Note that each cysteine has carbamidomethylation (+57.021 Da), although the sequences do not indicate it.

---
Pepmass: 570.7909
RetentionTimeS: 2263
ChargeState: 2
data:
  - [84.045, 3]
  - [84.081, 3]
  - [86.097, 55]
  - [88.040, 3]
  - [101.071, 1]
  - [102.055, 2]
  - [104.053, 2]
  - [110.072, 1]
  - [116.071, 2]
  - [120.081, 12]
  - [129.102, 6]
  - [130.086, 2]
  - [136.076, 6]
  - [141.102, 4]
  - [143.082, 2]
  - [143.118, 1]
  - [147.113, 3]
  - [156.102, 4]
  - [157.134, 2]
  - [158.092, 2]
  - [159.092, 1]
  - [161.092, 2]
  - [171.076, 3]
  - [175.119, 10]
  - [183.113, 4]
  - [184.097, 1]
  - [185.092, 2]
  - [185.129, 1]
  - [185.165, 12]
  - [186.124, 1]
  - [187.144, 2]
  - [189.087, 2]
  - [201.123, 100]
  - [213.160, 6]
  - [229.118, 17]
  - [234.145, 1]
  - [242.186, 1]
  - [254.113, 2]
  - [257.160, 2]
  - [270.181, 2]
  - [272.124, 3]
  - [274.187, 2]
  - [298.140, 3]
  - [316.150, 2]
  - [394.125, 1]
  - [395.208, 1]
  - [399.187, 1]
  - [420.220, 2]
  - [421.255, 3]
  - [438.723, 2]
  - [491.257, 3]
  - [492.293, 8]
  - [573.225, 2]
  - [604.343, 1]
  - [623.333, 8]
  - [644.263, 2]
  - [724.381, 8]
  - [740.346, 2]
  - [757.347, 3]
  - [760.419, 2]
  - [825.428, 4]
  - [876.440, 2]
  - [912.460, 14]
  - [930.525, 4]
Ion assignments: 86.097 [imm L/I]; 88.040 [a1]; 104.053 [imm M]; 120.081 [imm F]; 158.092 [y1-NH3]; 161.092 [internal ST-CO]; 171.076 [internal ST-H2O]; 175.119 [y1]; 189.087 [internal ST]; 201.123 [a2]; 229.118 [b2]; 257.160 [y2-NH3]; 274.187 [y2]; 298.140 [b3-H2O]; 316.150 [b3]; 399.187 [b4-H2O]; 421.255 [y3]; 492.293 [y4]; 623.333 [y5]; 724.381 [y6]; 825.428 [y7]; 912.460 [y8]
Putative peptide: DISTTMAFVR
Estimated confidence: confident, 99%
Also possible: n/a
Molecular formula: C49H81N13O16S; Explained intensity: 70%; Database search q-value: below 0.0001; Order not fixed by the main ion series: D1-I2
Likely co-fragmented peptide: DRGEDALIVYDDLSK/3 at m/z 570.29, with 147.113 [y1]; 234.145 [y2]; 573.225 [b5]; 644.263 [b6]; 740.346 [y6]; 757.347 [b7]

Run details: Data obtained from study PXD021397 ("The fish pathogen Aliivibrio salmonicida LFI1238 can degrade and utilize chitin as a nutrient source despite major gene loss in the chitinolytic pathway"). The sample was taken from Aliivibrio salmonicida LFI1238. Digested with trypsin. Instrument = Q Exactive; fragmentation = HCD.